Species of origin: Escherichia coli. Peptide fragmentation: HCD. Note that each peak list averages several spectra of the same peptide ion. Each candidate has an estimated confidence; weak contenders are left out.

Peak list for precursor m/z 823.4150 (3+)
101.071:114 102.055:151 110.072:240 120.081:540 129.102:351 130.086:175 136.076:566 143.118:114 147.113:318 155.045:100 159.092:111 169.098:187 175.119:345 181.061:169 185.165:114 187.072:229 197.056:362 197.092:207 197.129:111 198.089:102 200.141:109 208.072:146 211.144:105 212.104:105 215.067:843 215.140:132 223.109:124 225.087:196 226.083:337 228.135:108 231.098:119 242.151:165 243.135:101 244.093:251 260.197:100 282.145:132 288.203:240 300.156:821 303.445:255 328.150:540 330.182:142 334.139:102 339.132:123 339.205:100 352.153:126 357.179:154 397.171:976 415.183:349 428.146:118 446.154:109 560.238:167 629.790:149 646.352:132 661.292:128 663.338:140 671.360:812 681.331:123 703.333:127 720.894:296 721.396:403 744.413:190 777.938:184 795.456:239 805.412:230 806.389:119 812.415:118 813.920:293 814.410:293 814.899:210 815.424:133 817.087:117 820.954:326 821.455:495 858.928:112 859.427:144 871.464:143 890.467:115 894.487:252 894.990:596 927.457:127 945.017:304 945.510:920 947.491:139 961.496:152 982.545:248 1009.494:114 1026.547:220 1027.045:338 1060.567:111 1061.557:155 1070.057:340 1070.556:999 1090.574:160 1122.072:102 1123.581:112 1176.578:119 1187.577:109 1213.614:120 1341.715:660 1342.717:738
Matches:
  D(+43.99)GISYTFSIVPNALGKDDEVRK 90%
Bond coverage: 9 of 21
Annotation:
mz,ion
102.06,Imm-E
120.08,Imm-F
129.10,y1-H2O
130.09,y1-NH3
136.08,Imm-Y
147.11,y1
242.15,int(ALG)
334.14,int(SYT-H2O)
352.15,int(SYT)
646.35,y5
671.36,y12 2+
720.89,y13 2+
721.40,y13 2+ 13C
820.95,y15 2+
821.46,y15 2+ 13C
871.46,y7-H2O
894.49,y16 2+
945.02,y17 2+
1026.55,y18 2+
1027.05,y18 2+ 13C
1070.06,y19 2+
1341.72,y12
1342.72,y12 13C